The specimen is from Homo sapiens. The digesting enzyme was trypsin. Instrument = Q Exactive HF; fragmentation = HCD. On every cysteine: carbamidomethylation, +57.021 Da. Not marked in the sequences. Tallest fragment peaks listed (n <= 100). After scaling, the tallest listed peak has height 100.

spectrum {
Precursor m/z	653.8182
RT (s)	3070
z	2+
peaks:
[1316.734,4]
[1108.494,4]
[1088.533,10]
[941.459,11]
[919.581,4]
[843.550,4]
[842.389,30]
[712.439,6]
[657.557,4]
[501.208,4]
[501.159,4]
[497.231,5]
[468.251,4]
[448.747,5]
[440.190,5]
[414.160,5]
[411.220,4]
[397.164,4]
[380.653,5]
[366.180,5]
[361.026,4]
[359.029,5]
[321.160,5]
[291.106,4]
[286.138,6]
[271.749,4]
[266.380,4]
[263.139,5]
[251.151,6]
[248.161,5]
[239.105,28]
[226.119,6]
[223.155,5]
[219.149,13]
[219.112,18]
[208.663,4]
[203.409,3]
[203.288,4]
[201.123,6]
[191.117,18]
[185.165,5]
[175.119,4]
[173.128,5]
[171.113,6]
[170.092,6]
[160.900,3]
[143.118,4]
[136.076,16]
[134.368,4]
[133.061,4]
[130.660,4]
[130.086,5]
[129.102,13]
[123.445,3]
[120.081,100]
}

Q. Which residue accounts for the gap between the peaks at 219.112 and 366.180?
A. The spacing of 147.068 matches phenylalanine (F), whose residue mass is 147.068.

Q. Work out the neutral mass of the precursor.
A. 1305.622 Da, calculated as (m/z − 1.00728) × 2.

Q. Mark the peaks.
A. y2 +TK = 248.161 | y3 +Y = 411.220 | y7 = 842.389 | y8 +V = 941.459 | y9 +F = 1088.533 | b2 +FA = 219.112 | b3 +F = 366.180 | y1-H2O = 129.102 | y1-NH3 = 130.086 | a2 = 191.117 | internal-VT-CO = 173.128 | internal-VT = 201.123 | imm. F = 120.081 | imm. Y = 136.076

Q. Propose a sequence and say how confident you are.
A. FAFVTDNTYTK [high]

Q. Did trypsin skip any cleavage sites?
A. None.

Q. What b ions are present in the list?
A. b2 and b3.

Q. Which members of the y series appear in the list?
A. y2, y3, y7, y8 and y9.